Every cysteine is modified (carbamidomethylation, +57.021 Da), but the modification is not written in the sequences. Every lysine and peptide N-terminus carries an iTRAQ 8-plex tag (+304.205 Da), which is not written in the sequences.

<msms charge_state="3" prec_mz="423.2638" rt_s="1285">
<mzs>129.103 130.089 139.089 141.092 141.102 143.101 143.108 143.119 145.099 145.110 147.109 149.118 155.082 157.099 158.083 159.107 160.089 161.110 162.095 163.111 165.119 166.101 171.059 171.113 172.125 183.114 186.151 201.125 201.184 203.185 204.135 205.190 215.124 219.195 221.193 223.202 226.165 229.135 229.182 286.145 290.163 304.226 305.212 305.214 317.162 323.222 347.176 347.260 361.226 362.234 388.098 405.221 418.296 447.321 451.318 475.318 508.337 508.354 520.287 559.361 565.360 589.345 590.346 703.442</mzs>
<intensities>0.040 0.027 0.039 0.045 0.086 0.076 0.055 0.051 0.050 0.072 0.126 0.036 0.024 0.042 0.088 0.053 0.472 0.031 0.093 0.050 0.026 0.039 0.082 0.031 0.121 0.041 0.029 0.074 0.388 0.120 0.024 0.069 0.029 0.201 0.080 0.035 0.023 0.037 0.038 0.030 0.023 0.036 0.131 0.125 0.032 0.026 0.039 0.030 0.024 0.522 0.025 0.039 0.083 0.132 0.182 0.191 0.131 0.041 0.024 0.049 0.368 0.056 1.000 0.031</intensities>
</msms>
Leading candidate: GLDLGGK
Certainty: confident, 99%
Chemical formula: C42[13C]14H98N14[15N]2O16
Precursor mass error: -4.8 ppm
Intensity explained: 43%
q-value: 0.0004
Source protein: AHNAK nucleoprotein (Ahnak, E9Q616)
Residues: 266-272
Protein's organism: Mus musculus
Observed mass: 1266.770 Da
Residues the ladder does not order: none
Explained peaks:
143.119,int. LG-CO
171.113,int. LG
226.165,y1++
305.212,cleaved tag
362.234,b1
447.321,a2
451.318,y1
475.318,b2
508.337,y2
565.360,y3
590.346,b3

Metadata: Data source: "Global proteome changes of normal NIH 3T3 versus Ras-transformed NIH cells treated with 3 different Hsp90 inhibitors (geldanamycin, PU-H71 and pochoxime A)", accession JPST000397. The analysed material came from Mus musculus. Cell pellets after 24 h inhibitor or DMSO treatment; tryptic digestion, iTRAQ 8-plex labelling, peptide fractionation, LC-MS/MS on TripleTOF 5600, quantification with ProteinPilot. The sample: material: cultured fibroblast cells; time: 24 h treatment; medium: DMEM with 10% fetal bovine serum; mixed in run: normal NIH-3T3 and Ras-transformed NIH-3T3 cells treated with vehicle (DMSO), geldanamycin, PU-H71 or pochoxime A. Digestion was done with trypsin. Instrument = TripleTOF 5600.